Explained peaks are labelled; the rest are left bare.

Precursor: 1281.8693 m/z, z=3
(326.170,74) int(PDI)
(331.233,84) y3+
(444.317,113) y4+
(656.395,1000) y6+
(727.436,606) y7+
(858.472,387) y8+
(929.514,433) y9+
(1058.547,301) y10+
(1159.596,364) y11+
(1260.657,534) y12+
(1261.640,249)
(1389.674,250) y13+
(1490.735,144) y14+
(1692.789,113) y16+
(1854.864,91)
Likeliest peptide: IDEPSTPYHSMMGDDEDAC[Carbamidomethyl]SDTETTEAMAPDILAK
Estimated confidence: probable
Calculated monoisotopic mass: 3842.5791 Da
Error: +1.8 ppm
Explained intensity: 93%
Observed mass: 3842.586 Da
Stretches of unproven order: I1-C19, S20-D21, P30-D31, L33-K35

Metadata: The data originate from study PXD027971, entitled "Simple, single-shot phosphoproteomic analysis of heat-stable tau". The study covers Macaca mulatta and Rattus norvegicus. Sample conditions: material: dorsolateral prefrontal cortex; time: 7 years of age; age group: young; extract: heat-stable fraction, total lysate (unenriched). Protease: trypsin. What were the spectra measured on? Q Exactive.